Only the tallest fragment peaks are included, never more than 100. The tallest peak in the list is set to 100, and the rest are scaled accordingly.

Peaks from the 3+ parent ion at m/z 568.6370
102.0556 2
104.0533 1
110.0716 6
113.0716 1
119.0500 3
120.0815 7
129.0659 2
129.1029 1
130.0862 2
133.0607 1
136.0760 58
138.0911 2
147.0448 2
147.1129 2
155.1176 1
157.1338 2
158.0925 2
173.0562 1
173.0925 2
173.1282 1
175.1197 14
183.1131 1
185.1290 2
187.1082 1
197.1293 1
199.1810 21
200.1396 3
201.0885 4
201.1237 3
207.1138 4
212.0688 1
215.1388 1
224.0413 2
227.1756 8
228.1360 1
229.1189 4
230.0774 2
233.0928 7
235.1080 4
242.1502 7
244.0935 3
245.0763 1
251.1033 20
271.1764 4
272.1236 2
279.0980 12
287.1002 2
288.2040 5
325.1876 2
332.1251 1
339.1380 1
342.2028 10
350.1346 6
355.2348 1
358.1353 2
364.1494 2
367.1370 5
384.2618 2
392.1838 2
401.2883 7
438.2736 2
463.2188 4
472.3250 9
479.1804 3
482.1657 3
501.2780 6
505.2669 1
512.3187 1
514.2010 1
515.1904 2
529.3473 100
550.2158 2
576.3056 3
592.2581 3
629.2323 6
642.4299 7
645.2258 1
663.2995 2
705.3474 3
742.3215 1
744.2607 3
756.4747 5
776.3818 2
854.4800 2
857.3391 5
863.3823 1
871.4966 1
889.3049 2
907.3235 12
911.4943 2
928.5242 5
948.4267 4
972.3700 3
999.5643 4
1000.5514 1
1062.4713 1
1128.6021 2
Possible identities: {"LLDYAEAGDNIGALLR": "almost certain, 99%"}
Chemical formula: C75H122N20O25 | Share of listed intensity explained: 78% | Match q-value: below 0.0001 | Protein: Elongation factor Tu (tuf, P33166) | Location: 267-282 | Protein's organism: Bacillus subtilis | Neutral mass: 1702.889 Da | Residues the ladder does not order: none
Fragment matches: 529.3473 -> y5, 136.0760 -> imm. Y, 199.1810 -> a2, 251.1033 -> internal-DY-CO, 175.1197 -> y1, 279.0980 -> internal-DY, 342.2028 -> b3, 472.3250 -> y4, 227.1756 -> b2, 401.2883 -> y3, 242.1502 -> internal-IGA, 642.4299 -> y6, 350.1346 -> internal-DYA, 288.2040 -> y2, 928.5242 -> y9, 756.4747 -> y7, 201.0885 -> internal-AE, 271.1764 -> y2-NH3, 229.1189 -> internal-LD, 999.5643 -> y10, 463.2188 -> internal-LDYA, 235.1080 -> internal-YA, 948.4267 -> b9, 207.1138 -> internal-YA-CO, 201.1237 -> internal-LD-CO, 705.3474 -> b6, 200.1396 -> internal-NI-CO, 479.1804 -> internal-DYAE, 244.0935 -> internal-AGD, 576.3056 -> b5, 272.1236 -> internal-AEA, 102.0556 -> imm. E, 911.4943 -> y9-NH3, 358.1353 -> internal-AGDN, 1128.6021 -> y11, 173.0925 -> internal-AE-CO, 384.2618 -> y3-NH3, 157.1338 -> internal-AL-CO, 230.0774 -> internal-DN, 185.1290 -> internal-AL, 364.1494 -> internal-YAE, 287.1002 -> internal-GDN, 158.0925 -> y1-NH3, 776.3818 -> b7, 129.0659 -> internal-AG, 854.4800 -> y8-NH3, 392.1838 -> internal-LDY, 512.3187 -> y5-NH3, 355.2348 -> internal-IGAL, 871.4966 -> y8, 1062.4713 -> b10, 173.0562 -> internal-GD, 505.2669 -> b4, 228.1360 -> internal-NI

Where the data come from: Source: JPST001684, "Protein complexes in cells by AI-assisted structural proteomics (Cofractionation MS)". Material from Bacillus subtilis subsp. subtilis str. 168 was analysed. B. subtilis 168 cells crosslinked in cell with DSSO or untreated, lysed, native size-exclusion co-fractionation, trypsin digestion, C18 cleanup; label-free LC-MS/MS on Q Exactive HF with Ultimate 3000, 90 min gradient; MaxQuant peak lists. Sample details: strain: 168. Protease for the digest: trypsin.